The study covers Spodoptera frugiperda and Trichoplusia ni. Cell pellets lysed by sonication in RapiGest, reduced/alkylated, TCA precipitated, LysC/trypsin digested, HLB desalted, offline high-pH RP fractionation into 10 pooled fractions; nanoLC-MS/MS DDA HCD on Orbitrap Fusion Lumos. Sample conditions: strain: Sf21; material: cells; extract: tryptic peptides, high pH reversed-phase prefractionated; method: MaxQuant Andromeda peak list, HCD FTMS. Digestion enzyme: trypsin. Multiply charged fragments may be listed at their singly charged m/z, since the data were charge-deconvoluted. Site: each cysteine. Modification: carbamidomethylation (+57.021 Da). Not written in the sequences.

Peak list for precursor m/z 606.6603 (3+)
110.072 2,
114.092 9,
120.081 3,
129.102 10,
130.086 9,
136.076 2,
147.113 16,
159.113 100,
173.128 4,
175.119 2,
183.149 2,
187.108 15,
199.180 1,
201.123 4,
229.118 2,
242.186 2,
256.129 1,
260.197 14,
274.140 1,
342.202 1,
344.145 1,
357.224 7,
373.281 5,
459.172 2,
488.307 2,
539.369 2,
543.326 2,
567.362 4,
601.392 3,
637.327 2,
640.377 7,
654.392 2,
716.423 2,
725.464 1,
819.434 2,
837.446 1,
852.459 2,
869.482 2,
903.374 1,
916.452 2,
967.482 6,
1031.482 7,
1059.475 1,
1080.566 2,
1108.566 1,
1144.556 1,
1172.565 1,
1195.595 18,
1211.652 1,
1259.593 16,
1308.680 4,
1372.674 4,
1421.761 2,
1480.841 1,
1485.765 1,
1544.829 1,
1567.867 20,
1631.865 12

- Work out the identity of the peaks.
  147.113: y1 +K | 260.197: y2 +L | 373.281: y3 +I | 488.307: y4 +D | 601.392: y5 +L | 716.423: y6 +D | 1544.829: y13 | 1631.865: y14 +S | 187.108: b2 +SV | 274.140: b3 +S | 543.326: b5 +LR | 640.377: b6 +P | 129.102: y1-H2O | 130.086: y1-NH3 | 242.186: y2-H2O | 1211.652: y11-CH4SO | 1480.841: y13-CH4SO | 1567.867: y14-CH4SO | 256.129: b3-H2O | 159.113: a2 | 173.128: internal-SL-CO | 201.123: internal-SL | 229.118: internal-DL | 342.202: internal-LDI | 344.145: internal-DDL | 357.224: internal-SLR | 459.172: internal-DDLD

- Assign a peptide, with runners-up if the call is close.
  SVSLRPISM[Oxidation]DDLDILK (prob. 99%)

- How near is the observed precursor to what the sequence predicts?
  Theoretical m/z 606.6608; mass error -0.8 ppm.

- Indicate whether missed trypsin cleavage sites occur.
  There are none.